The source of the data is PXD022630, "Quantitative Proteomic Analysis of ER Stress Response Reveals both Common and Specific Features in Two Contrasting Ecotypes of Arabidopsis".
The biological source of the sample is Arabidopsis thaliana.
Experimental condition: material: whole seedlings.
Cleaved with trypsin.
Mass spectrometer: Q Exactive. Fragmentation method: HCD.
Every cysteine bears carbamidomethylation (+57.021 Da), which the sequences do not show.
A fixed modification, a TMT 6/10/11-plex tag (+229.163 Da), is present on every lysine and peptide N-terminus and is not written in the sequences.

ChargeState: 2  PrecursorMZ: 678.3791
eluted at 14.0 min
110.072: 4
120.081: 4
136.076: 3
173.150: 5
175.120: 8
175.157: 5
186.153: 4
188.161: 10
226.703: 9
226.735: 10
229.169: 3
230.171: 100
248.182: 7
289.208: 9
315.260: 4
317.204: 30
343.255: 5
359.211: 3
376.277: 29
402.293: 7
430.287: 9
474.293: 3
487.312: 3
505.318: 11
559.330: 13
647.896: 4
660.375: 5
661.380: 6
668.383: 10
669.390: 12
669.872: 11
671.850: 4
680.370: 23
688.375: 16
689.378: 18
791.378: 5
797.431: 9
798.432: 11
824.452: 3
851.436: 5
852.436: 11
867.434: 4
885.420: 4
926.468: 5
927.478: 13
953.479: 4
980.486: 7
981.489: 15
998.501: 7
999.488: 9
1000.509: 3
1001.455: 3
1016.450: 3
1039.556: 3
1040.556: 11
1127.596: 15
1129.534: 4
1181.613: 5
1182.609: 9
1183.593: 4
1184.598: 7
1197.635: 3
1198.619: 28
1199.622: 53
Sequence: SIEEYEK - 90%
PTMs: only the fixed ones
Molecular formula: C55[13C]8H100N10[15N]2O20
Calculated monoisotopic mass: 1354.7386 Da
Precursor error: +3.7 ppm
Bond coverage: 6 of 6
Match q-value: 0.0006
Precursor neutral mass: 1354.744 Da
Assigned peaks: 376.28 y1; 505.32 y2; 668.38 y3; 797.43 y4; 926.47 y5; 1039.56 y6; 317.20 b1; 430.29 b2; 559.33 b3; 688.38 b4; 851.44 b5; 980.49 b6; 487.31 y2-H2O; 289.21 a1; 402.29 a2; 660.38 a4; 669.87 prec-NH3++; 136.08 Imm-Y; 230.17 whole tag